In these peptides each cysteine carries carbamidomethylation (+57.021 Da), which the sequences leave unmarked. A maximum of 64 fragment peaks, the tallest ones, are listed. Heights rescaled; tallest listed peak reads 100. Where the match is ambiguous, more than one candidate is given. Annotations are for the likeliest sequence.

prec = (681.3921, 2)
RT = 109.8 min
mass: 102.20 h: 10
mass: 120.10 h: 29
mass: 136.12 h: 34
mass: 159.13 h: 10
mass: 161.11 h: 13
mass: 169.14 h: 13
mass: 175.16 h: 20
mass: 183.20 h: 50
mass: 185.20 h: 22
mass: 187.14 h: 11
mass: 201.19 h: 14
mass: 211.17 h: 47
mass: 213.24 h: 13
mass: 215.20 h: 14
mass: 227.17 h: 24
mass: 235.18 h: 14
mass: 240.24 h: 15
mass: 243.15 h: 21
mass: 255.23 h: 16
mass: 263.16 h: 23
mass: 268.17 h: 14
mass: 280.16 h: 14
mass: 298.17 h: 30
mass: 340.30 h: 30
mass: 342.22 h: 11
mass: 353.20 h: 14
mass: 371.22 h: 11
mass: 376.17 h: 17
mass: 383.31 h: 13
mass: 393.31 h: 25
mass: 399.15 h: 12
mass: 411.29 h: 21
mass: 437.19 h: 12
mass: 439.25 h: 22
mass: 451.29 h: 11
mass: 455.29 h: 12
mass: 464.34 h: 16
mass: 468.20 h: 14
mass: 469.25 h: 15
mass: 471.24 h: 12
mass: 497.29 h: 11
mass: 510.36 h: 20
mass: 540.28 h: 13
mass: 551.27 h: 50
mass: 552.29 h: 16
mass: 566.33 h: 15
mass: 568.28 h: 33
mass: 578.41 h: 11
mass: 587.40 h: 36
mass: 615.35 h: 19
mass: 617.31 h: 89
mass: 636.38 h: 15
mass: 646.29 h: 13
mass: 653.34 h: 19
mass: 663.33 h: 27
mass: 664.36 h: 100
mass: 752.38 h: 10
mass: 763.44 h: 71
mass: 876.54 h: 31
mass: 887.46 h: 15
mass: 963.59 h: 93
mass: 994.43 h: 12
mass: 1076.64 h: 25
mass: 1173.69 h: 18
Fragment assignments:
y(1)	175.16
y(3)	393.31
y(4)	464.34
y(5)	551.27
y(6)	664.36
y(7)	763.44
y(8)	876.54
y(9)	963.59
y(10)	1076.64
y(11)	1173.69
y(11)++	587.40
b(4)	399.15
y(3)-NH3	376.17
b(3)-H2O	268.17
b(5)-H2O	468.20
a(2)	161.11
a(4)	371.22
imm. F	120.10
y(5) 13C	552.29
Likeliest peptide: TSPLSLVISAFAR (0.99)
Formula: C62H104N16O18; Calculated monoisotopic mass: 1360.7715 Da; Precursor mass error: -1.3 ppm; Backbone bonds with an ion: 10 of 12; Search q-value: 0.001; Neutral mass: 1360.770 Da; Peptide ends: one end was not made by the enzyme

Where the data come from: Experimental condition: organism: Salmonella enterica serovar Typhimurium; material: cells; medium: M9CA medium with glucose. Proteolysis: trypsin. The peptides were measured on Orbitrap Fusion Lumos. Fragment tolerance: 0.5 m/z.